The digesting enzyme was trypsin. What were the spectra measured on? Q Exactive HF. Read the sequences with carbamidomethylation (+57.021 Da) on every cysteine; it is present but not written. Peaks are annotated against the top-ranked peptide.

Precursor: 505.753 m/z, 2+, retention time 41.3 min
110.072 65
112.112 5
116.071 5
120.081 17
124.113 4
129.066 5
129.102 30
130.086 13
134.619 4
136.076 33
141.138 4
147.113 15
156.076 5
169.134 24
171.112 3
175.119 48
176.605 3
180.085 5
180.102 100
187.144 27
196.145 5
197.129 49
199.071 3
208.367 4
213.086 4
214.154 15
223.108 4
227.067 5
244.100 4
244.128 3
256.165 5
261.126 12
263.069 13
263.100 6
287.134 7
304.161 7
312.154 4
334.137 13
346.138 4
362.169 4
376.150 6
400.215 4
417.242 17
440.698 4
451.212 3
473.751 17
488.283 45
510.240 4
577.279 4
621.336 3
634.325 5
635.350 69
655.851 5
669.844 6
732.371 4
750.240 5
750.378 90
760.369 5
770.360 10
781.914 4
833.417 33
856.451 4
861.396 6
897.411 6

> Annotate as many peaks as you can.
750.378 = y6; 635.350 = y5; 197.129 = b2-CH4SO; 175.119 = y1; 488.283 = y4; 833.417 = y7-CH4SO; 120.081 = imm F; 473.751 = prec-CH4SO 2+; 417.242 = y3; 334.137 = internal DFA; 261.126 = b2; 287.134 = y2-NH3; 304.161 = y2; 376.150 = b3; 897.411 = y7; 440.698 = y7-NH3 2+; 400.215 = y3-NH3; 312.154 = b3-CH4SO; 732.371 = y6-H2O

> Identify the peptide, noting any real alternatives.
LM(ox)DFAIER
Conf.: very high

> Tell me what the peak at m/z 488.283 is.
The signal at m/z 488.283 corresponds to y4, namely the last 4 residues (AIER), charge 1+.